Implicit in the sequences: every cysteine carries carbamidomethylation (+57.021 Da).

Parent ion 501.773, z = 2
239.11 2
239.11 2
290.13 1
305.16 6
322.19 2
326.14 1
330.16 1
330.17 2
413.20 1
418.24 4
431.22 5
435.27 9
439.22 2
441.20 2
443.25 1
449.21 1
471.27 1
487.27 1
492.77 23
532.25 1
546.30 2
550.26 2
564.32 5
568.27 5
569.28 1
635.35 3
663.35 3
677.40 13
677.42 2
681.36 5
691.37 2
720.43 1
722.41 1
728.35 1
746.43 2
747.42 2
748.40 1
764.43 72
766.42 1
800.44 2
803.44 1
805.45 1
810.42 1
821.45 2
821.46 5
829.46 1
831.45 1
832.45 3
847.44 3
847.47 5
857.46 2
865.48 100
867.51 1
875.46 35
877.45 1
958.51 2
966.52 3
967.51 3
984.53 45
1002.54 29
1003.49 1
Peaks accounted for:
322.19: y2 +FR
435.27: y3 +L
564.32: y4 +E
677.40: y5 +L
764.43: y6 +S
865.48: y7 +T
239.11: b2 +HT
326.14: b3 +S
568.27: b5 +LE
681.36: b6 +L
305.16: y2-NH3
418.24: y3-NH3
546.30: y4-H2O
746.43: y6-H2O
847.47: y7-H2O
550.26: b5-H2O
663.35: b6-H2O
810.42: b7-H2O
492.77: parent-H2O++
1002.54: parent
330.17: int SLE
431.22: int TSLE
443.25: int SLEL
Best hit: HTSLELFR (confidence 99%)
Chemical formula: C45H71N13O13; Matched intensity: 68%; Cleavages seen: 6 of 7

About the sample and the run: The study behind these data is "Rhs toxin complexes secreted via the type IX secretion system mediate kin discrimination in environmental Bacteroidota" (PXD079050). The specimen is from Chryseobacterium nematophagum. Sample details: material: culture supernatant (secreted proteins); time: overnight culture; extract: TCA precipitation. Enzymatic digestion was performed using trypsin. The spectra were recorded on timsTOF HT.